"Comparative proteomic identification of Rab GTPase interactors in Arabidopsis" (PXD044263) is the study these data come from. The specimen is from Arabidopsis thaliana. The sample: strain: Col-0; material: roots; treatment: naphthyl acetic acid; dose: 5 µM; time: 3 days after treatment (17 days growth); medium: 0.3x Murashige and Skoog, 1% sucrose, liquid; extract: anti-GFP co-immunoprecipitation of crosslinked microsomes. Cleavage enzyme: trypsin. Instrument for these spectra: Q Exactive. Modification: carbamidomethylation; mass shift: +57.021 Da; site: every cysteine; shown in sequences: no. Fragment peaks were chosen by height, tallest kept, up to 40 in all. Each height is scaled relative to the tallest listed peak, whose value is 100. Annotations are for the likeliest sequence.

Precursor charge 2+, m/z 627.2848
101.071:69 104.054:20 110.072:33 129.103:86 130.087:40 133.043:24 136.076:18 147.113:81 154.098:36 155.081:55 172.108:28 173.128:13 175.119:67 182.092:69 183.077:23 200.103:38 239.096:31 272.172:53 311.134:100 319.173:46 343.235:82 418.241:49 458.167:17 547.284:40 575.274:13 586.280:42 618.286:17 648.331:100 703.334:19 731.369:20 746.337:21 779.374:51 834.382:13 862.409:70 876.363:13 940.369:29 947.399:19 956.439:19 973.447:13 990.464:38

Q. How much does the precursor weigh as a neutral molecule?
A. From (m/z − 1.00728) × 2 we get 1252.555 Da.

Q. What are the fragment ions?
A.
175.119: y1
319.173: y3
418.241: y4
547.284: y5
648.331: y6
779.374: y7
200.103: b2
862.409: y8-64
990.464: y9-64
182.092: b2-18
183.077: b2-17
311.134: b3-17
458.167: b4-17
101.071: a1
172.108: a2
104.054: imm. M

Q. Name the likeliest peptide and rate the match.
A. QAQM(+15.99)MTEVSGR, probability 99%

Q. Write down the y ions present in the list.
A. y1, y3, y4, y5, y6 and y7.

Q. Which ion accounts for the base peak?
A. Assignment for m/z 648.331: y6, i.e. the last 6 residues (TEVSGR), charge 1+.

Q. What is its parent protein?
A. V-type proton ATPase subunit a2 (VHA-a2, Q9SJT7), residues 278 to 288; the same sequence is also encoded elsewhere (other genes: 1).

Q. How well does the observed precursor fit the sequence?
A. Computed m/z 627.2843, giving +0.8 ppm error.